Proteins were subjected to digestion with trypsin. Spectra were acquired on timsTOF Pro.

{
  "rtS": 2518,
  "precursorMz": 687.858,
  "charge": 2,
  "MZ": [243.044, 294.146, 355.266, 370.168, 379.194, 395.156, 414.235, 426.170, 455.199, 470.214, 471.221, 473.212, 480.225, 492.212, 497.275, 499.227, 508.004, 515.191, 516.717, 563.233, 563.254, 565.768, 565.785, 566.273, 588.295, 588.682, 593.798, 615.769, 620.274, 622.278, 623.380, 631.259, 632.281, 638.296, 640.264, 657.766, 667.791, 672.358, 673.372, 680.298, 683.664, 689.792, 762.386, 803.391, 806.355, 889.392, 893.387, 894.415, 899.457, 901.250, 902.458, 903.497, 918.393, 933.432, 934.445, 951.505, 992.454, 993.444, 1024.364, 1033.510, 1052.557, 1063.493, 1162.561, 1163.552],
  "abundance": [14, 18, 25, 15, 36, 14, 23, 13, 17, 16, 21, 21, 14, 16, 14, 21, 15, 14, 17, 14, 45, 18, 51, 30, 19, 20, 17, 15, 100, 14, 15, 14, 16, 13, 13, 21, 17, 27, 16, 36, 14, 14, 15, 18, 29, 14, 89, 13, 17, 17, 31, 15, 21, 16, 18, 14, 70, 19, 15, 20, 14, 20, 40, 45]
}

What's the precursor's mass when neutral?
Multiplying (m/z − 1.00728) by 2 gives a neutral mass of 1373.701 Da.

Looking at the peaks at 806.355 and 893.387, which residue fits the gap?
For a gap of 87.032, the match is serine (S), with residue mass 87.032.

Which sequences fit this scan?
LVGLVSWGAGC[Carbamidomethyl]QK
Confidence in the match: confident

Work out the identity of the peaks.
y5	563.254
y6	620.274
y7	806.355
y8	893.387
y9	992.454
y11	1162.561

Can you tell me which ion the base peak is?
The ion at m/z 620.274 is y6, corresponding to the last 6 residues (GAGCQK), charge 1+.

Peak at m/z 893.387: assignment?
The peak at m/z 893.387 is assigned to y8, which represents the last 8 residues (SWGAGCQK), charge 1+.

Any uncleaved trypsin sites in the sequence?
Zero missed sites.